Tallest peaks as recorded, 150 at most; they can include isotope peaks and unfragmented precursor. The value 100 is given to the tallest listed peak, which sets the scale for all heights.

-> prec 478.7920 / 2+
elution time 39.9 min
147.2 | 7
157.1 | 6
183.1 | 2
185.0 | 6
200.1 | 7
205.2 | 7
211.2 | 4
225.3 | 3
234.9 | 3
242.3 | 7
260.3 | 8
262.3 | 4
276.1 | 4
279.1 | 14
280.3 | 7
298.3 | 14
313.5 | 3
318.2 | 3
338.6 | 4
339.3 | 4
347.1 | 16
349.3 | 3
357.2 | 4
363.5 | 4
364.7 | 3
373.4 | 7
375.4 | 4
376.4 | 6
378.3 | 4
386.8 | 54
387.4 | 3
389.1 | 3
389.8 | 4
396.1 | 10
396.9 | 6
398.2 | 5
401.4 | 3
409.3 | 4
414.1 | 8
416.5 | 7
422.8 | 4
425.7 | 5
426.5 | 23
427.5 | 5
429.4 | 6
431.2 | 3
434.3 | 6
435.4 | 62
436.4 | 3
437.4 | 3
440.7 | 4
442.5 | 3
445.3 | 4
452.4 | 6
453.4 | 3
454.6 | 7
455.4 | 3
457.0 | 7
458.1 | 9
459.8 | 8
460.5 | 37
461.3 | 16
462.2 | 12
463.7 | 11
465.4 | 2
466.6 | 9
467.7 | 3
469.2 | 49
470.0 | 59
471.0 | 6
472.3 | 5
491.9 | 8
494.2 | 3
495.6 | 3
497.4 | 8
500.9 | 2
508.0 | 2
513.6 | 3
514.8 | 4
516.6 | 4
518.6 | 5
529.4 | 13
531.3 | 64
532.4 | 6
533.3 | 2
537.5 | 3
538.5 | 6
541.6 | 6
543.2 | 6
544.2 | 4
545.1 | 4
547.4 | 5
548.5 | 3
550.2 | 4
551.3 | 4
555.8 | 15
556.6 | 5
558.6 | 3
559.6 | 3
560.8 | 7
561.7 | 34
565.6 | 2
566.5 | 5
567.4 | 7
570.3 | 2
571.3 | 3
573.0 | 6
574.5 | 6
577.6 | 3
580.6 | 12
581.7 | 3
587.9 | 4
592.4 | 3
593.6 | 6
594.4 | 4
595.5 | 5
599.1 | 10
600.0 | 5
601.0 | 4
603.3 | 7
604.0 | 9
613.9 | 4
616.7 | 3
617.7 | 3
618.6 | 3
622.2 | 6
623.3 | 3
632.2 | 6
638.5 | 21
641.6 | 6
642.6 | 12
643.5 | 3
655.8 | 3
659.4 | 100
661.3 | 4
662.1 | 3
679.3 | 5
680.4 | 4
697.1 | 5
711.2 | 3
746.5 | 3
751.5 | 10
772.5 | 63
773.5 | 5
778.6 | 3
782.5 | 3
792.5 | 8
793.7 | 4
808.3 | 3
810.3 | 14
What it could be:
#1 SPIQASLLK | 0.99
Modifications: none
Calculated monoisotopic mass: 955.5702 Da
Precursor mass error: -0.8 ppm
Cleavages seen: 8 of 8
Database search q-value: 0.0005
Order taken from the database: none
Peaks accounted for:
| m/z | ion |
|---|---|
| 659.4 | y6 |
| 531.3 | y5 |
| 772.5 | y7 |
| 435.4 | y8++ |
| 470.0 | prec-H2O++ |
| 386.8 | y7++ |
| 460.5 | y4 |
| 426.5 | b4 or y8-H2O++ |
| 298.3 | b3 |
| 810.3 | b8 |
| 792.5 | b8-H2O |
| 260.3 | y2 |
| 497.4 | b5 |
| 373.4 | y3 |
| 147.2 | y1 |
| 532.4 | y5 isotope |
| 773.5 | y7 isotope |
| 793.7 | b8-H2O isotope |

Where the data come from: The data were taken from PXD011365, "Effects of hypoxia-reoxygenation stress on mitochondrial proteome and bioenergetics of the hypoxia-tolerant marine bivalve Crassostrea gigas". Sample species: Magallana gigas. The sample: material: gill mitochondria. Protease used: trypsin. The data were collected using CID fragmentation. Fragment m/z values are accurate only to about 0.5.